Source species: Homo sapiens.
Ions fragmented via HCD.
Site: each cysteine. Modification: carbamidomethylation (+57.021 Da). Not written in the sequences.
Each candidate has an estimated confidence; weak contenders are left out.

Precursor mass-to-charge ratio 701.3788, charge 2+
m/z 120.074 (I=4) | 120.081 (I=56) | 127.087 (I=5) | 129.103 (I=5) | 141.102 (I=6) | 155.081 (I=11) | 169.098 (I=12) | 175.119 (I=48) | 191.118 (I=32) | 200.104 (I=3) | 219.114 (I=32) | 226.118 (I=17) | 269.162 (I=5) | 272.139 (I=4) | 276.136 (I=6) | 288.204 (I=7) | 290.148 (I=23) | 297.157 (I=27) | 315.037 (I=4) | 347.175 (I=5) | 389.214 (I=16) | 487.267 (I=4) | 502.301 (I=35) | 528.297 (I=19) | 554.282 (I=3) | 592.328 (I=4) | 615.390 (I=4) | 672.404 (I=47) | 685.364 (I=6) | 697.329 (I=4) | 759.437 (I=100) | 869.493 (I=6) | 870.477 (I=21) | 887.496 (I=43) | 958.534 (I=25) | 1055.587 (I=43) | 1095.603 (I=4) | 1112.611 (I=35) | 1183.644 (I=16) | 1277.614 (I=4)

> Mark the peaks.
175.119: y1 +R
389.214: y3 +VD
502.301: y4 +L
615.390: y5 +I
672.404: y6 +G
759.437: y7 +S
887.496: y8 +Q
958.534: y9 +A
1055.587: y10 +P
528.297: y10(2+)
1183.644: y12 +AG
592.328: y12(2+)
219.114: b2 +FA
290.148: b3 +A
347.175: b4 +G
1112.611: b12
869.493: y8-18
870.477: y8-17
272.139: b3-18
191.118: a2
127.087: int. GP-28
141.102: int. PA-28
155.081: int. GP
169.098: int. PA
200.104: int. AQ
226.118: int. AGP
297.157: int. PAQ
120.081: immonium F

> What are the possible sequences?
1. FAAGPAQSGILVDR [0.99]